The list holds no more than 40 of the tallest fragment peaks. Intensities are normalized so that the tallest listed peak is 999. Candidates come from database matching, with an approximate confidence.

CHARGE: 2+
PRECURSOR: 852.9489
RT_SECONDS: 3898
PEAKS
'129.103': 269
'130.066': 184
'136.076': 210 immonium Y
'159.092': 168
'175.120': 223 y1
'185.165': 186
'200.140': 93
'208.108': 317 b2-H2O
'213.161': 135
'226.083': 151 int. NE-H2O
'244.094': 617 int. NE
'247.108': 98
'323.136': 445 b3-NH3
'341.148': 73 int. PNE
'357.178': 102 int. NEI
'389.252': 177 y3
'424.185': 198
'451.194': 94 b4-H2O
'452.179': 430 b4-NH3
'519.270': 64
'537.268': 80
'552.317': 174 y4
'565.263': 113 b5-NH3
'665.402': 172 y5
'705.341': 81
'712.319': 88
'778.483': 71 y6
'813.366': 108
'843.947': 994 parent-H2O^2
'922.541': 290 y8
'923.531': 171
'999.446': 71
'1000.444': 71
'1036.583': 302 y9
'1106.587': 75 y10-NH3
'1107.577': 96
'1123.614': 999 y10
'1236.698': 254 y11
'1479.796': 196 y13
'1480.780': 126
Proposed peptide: QPNEISNGSILYTLR - 99%
Mods: none
Chemical formula: C74H121N21O25
Error: -0.6 ppm
Intensity explained: 74%
Protein: Pv-fam-g protein (PF3D7_1455300, Q8IKS5)
Organism: Plasmodium falciparum
Precursor neutral mass: 1703.883 Da
Order not shown by the fragments: Q1-P2, N3-E4, G8-S9, T13-L14

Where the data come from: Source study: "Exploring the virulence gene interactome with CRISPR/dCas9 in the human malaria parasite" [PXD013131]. The sample was prepared from Plasmodium falciparum 3D7. Conditions of this sample: strain: 3D7. Digestion of the proteins employed trypsin. Acquisition: HCD on Q Exactive HF-X.